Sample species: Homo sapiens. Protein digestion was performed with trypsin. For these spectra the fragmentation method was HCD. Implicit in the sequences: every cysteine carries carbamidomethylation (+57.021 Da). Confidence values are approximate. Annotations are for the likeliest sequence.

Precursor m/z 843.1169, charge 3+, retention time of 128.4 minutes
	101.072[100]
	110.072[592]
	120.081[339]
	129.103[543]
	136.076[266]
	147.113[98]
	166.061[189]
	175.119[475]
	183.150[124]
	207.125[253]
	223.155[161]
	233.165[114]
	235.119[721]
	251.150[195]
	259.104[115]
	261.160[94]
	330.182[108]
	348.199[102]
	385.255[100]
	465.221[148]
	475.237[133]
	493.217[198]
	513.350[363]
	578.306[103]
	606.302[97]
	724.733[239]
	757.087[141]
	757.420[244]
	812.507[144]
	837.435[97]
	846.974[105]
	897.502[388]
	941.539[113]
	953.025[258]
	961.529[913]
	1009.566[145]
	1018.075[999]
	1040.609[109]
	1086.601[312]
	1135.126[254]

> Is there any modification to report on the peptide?
None to report.

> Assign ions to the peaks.
1018.075 is y17^2 | 961.529 is y16^2 | 235.119 is internal-PH | 110.072 is imm(H) | 175.119 is y1 | 897.502 is y15^2 | 513.350 is y4 | 120.081 is imm(F) | 1086.601 is y18^2 | 953.025 is y16-NH3^2 | 1135.126 is y19^2 | 207.125 is internal-PH-CO | 757.420 is y19^3 isotope | 493.217 is b5 | 251.150 is internal-HL | 223.155 is internal-HL-CO | 465.221 is a5 | 1009.566 is y17-NH3^2 | 812.507 is y7 | 757.087 is y19^3 | 259.104 is b3 | 941.539 is y8 | 1040.609 is y9 | 846.974 is y14^2 | 578.306 is a6 | 385.255 is y3 | 101.072 is imm(Q) | 837.435 is p-NH3^3 | 606.302 is b6

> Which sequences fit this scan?
GSNPHLQTFTFTRVELGEKPLR
Match confidence: 99%
Alternative assignments: nothing close